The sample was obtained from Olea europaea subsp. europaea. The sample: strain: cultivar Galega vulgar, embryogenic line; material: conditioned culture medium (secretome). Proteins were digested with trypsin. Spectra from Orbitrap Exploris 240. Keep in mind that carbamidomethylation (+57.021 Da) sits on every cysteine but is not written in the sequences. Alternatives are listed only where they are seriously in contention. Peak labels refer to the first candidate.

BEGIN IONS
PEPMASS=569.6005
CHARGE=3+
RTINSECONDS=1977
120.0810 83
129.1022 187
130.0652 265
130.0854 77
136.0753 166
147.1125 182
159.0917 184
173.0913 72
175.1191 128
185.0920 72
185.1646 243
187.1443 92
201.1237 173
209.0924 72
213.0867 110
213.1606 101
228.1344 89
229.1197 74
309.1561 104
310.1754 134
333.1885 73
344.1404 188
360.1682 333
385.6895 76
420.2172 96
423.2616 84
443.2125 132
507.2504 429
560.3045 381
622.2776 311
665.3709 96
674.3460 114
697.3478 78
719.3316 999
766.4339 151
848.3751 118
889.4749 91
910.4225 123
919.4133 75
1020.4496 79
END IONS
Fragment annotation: y1 = 175.1191; y3 = 333.1885; y4 = 420.2172; y5 = 507.2504; y6 = 622.2776; y7 = 719.3316; y7^2+ = 360.1682; y8 = 848.3751; y9 = 919.4133; y10 = 1020.4496; b2 = 213.1606; b4 = 443.2125; b3-H2O = 310.1754; a2 = 185.1646; internal TA = 173.0913; internal PD-CO = 185.0920; internal ID-CO = 201.1237; internal PD = 213.0867; internal ID = 229.1197
Proposed sequence: VIDDLMTAEPDSSSAR 99%
PTMs: none
Chemical formula: C69H115N19O29S
Monoisotopic mass: 1705.7829 Da
Share of listed intensity explained: 57%
Bond coverage: 11 of 15
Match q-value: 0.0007
Protein's organism: Olea europaea
Order not fixed by the main ion series: V1-I2, L5-M6, S14-A15